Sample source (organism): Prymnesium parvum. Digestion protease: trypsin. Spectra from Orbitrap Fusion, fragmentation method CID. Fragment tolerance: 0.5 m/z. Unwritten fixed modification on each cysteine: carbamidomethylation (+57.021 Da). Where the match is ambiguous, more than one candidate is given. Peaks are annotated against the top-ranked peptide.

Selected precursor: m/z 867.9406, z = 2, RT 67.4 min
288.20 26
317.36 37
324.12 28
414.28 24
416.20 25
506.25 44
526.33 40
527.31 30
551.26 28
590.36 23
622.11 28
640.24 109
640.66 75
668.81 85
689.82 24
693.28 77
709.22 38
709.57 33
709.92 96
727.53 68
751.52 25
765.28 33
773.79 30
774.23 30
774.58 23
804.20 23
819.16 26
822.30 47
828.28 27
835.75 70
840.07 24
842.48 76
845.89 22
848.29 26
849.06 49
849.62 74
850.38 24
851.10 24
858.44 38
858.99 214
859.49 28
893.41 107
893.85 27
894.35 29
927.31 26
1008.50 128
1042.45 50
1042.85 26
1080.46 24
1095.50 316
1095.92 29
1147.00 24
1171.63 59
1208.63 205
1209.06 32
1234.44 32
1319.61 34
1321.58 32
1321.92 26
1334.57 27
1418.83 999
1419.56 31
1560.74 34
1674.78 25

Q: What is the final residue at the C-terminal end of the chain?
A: Arginine, symbol R.

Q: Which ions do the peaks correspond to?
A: y12 (1418.83), y9 (1095.50), precursor-H2O^2 (858.99), y10 (1208.63), y8 (1008.50), b6 (640.24), y7 (893.41), y12^2 (709.92), y5 (693.28), b8 (842.48), b7 (727.53), b10 (1042.45), y6 (822.30), b3 (317.36), b12 (1319.61), b14 (1560.74), y11 (1321.58), y2 (288.20), y3 (416.20), b4 (414.28)

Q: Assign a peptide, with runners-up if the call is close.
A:
1) MGKPILSDAEYNQLR (99%)

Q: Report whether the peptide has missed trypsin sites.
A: Missed cleavages: none.

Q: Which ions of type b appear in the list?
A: b3, b4, b6, b7, b8, b10, b12 and b14.

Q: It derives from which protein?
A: Uncharacterized protein (AB1Y20_013468, A0AB34IIT3), residues 141 to 155 (other genes whose proteins hold it: 1).